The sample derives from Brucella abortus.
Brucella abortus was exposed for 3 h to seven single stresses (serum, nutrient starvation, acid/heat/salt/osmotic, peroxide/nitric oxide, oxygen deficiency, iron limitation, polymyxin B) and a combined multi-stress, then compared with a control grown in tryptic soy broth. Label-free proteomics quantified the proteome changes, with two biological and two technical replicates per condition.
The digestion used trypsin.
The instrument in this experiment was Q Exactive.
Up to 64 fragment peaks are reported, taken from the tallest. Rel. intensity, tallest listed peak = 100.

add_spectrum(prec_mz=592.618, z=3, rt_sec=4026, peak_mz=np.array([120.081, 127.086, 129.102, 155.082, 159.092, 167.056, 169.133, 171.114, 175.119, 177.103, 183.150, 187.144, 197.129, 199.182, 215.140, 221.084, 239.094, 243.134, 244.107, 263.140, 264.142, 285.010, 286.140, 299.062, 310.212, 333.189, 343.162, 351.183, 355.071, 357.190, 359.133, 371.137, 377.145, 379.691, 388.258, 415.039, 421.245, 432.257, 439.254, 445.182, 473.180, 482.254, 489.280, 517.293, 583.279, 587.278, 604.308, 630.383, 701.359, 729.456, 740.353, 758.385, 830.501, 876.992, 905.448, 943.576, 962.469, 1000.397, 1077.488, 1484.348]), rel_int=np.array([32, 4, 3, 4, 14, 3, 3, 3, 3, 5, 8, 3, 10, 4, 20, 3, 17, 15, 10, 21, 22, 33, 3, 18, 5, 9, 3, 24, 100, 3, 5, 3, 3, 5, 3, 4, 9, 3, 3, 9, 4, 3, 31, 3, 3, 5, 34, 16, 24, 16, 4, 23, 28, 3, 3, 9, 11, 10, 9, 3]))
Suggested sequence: GGDGWLIDGFGPN[+0.9840]GVSAR (0.99)
Calculated monoisotopic mass: 1774.8275 Da; From protein: NADH-ubiquinone oxidoreductase chain 5 (nuoL, Q57DU0); Species: Brucella abortus; Neutral mass: 1774.832 Da; Stretches of unproven order: G1-W5, S16-A17
Fragment ions: 120.081 (imm(F)), 159.092 (imm(W)), 175.119 (y1+), 286.140 (internal IDG), 333.189 (y3+), 351.183 (y7++), 357.190 (internal GWL), 359.133 (internal DGW), 377.145 (internal DGFG), 379.691 (y8++), 432.257 (y4+), 445.182 (a5+), 473.180 (b5+), 489.280 (y5+), 587.278 (y6-NH3+), 604.308 (y6+), 701.359 (y7+), 758.385 (y8+), 905.448 (y9+), 962.469 (y10+), 1077.488 (y11+)